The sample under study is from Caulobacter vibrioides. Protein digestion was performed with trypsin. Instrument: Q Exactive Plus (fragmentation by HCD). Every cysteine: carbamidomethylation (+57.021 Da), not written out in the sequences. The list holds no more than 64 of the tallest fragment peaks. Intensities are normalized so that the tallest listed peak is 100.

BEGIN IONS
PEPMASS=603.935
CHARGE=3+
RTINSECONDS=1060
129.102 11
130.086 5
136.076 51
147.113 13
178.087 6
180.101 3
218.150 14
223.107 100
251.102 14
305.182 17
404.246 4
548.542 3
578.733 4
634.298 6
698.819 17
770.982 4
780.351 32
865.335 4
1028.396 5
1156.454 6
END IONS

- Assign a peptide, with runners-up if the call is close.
  * SYYEGRDEYDQVSAK	99%

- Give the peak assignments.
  {"y1-H2O+": 129.102, "y1-NH3+": 130.086, "immonium Y": 136.076, "y1+": 147.113, "y2+": 218.150, "a2+": 223.107, "b2+": 251.102, "y3+": 305.182, "y4+": 404.246, "y11++": 634.298, "y12++": 698.819, "y13++": 780.351}

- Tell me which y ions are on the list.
  y1, y2, y3, y4, y11, y12 and y13.

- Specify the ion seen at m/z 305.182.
  m/z 305.182 = y3+; the last 3 residues (SAK), charge 1+.